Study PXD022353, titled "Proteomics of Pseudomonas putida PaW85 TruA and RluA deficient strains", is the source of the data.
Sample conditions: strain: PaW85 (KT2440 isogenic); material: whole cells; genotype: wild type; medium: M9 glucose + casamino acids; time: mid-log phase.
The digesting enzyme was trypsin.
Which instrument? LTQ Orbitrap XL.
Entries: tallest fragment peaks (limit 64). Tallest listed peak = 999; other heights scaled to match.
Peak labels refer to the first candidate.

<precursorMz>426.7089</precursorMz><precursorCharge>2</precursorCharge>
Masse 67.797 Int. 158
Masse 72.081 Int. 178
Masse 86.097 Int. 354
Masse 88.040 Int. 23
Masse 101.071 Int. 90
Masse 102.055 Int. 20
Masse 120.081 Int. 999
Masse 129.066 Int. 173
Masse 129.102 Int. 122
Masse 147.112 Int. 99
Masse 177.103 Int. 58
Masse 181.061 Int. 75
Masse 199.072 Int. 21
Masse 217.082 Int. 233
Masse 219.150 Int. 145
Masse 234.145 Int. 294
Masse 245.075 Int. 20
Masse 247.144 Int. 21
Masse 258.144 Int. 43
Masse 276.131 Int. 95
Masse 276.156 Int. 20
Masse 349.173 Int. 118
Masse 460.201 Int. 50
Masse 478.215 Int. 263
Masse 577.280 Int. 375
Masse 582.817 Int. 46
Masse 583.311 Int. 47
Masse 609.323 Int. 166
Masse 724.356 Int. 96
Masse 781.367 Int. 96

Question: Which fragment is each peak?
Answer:
147.11 y1 +K
234.15 y2 +S
349.17 y3 +D
478.22 y4 +E
577.28 y5 +V
724.36 y6 +F
781.37 y7 +G
129.07 b2 +AG
276.13 b3 +F
129.10 y1-H2O
460.20 y4-H2O
101.07 a2
217.08 internal ED-CO
219.15 internal FV-CO
245.08 internal ED
247.14 internal FV
72.08 V immonium
88.04 D immonium
102.06 E immonium
120.08 F immonium

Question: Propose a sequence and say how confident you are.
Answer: AGFVEDSK (near certain, 99%)